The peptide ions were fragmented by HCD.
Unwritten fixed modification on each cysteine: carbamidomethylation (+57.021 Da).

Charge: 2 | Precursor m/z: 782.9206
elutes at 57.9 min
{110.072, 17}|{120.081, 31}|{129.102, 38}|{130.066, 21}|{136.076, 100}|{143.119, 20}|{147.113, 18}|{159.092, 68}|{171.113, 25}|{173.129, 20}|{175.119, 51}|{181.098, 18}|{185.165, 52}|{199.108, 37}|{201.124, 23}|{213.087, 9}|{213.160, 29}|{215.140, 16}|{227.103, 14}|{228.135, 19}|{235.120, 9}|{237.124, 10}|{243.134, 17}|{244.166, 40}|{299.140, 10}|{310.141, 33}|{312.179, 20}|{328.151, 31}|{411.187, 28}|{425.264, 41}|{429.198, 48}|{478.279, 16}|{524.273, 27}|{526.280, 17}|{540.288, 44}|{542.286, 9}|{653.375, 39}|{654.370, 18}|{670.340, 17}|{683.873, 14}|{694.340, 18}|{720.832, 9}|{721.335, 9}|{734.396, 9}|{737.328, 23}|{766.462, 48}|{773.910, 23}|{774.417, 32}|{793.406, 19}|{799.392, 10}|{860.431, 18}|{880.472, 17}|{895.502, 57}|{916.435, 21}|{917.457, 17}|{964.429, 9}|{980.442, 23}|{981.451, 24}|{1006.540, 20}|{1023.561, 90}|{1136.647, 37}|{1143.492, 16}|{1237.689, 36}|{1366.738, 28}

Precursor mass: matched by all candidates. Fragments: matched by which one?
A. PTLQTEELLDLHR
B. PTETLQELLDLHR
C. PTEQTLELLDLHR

B

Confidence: almost certain
Fragment annotation: 175.119 [y1], 312.179 [y2], 425.264 [y3], 540.288 [y4], 653.375 [y5], 766.462 [y6], 895.502 [y7], 1023.561 [y8], 1136.647 [y9], 1237.689 [y10], 1366.738 [y11], 683.873 [y11^2+], 734.396 [y12^2+], 199.108 [b2], 328.151 [b3], 429.198 [b4], 542.286 [b5], 670.340 [b6], 799.392 [b7], 1006.540 [y8-NH3], 181.098 [b2-H2O], 310.141 [b3-H2O], 411.187 [b4-H2O], 524.273 [b5-H2O], 171.113 [a2], 773.910 [prec-H2O^2+], 774.417 [prec-NH3^2+], 215.140 [internal-TL], 243.134 [internal-EL], 110.072 [immonium H]